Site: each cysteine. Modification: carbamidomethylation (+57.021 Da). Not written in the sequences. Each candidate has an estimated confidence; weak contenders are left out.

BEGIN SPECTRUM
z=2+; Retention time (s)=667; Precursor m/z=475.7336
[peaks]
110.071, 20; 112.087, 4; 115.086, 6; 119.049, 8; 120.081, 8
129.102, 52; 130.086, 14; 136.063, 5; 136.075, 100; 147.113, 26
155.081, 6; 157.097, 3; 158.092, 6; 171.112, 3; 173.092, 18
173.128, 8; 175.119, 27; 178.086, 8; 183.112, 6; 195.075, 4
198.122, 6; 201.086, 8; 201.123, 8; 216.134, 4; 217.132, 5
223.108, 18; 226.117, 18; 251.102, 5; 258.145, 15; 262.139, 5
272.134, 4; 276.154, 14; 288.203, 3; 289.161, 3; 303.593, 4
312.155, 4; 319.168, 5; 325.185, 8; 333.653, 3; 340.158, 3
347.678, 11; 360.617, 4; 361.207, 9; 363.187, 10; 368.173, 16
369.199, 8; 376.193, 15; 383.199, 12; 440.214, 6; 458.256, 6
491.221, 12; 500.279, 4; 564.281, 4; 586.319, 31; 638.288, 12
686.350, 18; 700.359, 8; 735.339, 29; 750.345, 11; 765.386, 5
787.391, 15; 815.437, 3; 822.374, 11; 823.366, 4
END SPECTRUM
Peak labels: y_1 +K at 147.113; y_2 +D at 262.139; y_3 +V at 361.207; y_5 +PQ at 586.319; y_6 +N at 700.359; y_7 +S at 787.391; b_2 +YS at 251.102; y_1-H2O at 129.102; y_1-NH3 at 130.086; a_2 at 223.108; internal PQV at 325.185; internal NPQ at 340.158; internal PQVD at 440.214; immonium Y at 136.075
Candidate: YSNPQVDK (near certain, 99%)
PTMs: none | Monoisotopic mass: 949.4505 Da | Precursor mass error: +2.2 ppm | Neutral mass: 949.453 Da | Specificity: one end was not made by the enzyme | Residues whose order the peaks leave open: P4-Q5

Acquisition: Proteins were subjected to digestion with trypsin. Mass spectrometer: Q Exactive. Fragmentation method: HCD.